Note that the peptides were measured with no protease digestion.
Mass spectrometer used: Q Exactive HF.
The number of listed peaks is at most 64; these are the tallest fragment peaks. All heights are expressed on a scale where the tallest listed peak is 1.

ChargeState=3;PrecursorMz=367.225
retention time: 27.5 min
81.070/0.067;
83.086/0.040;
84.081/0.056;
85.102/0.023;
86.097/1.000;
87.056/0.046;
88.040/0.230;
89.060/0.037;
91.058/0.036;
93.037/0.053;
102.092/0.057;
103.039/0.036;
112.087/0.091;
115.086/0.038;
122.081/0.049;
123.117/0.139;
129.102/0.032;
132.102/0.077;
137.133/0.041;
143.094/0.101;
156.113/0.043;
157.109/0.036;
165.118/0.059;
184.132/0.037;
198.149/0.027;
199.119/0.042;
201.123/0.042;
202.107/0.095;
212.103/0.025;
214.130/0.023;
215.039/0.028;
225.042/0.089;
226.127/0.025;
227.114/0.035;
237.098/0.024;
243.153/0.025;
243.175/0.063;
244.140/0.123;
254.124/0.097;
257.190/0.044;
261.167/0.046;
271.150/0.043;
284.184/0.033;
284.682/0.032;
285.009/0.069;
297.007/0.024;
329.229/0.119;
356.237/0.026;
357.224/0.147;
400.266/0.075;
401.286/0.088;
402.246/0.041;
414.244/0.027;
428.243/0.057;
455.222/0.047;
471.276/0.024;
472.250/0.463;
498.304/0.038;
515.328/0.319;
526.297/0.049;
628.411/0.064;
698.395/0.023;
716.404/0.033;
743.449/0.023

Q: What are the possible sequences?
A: RSIDLNRLI
Reliability: confident

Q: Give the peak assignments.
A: 86.097 imm L/I; 472.250 b4; 515.328 y4; 88.040 imm D; 357.224 b3; 244.140 b2; 329.229 a3; 112.087 imm R-NH3; 401.286 y3; 132.102 y1; 628.411 y5; 428.243 b7++; 455.222 b4-NH3; 87.056 imm N; 271.150 int. NR; 201.123 int. SI; 498.304 y4-NH3; 227.114 b2-NH3; 226.127 b2-H2O